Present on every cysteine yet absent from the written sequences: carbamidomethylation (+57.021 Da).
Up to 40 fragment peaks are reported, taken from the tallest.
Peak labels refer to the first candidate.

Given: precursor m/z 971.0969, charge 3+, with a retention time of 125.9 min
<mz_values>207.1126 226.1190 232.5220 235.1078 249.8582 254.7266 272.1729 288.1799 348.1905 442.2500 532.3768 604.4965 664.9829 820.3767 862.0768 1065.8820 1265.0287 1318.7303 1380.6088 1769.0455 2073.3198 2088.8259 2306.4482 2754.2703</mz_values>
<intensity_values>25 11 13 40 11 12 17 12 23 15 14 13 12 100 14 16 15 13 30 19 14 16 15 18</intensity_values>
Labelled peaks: a2 at 207.1126, QP internal at 226.1190, b2 at 235.1078, y2 at 272.1729, b3 at 348.1905, y6 at 820.3767
Best candidate: SFLYSVESHTGYFGDWSQPQYCPR
Posterior probability: 60%
Neutral mass: 2910.269 Da

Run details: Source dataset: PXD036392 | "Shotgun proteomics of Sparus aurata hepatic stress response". Sample species: Sparus aurata. Sample details: material: liver; trial: hypoxia; time: 48 h. Peptides were produced with trypsin as the protease. Note that the instrument was Q Exactive.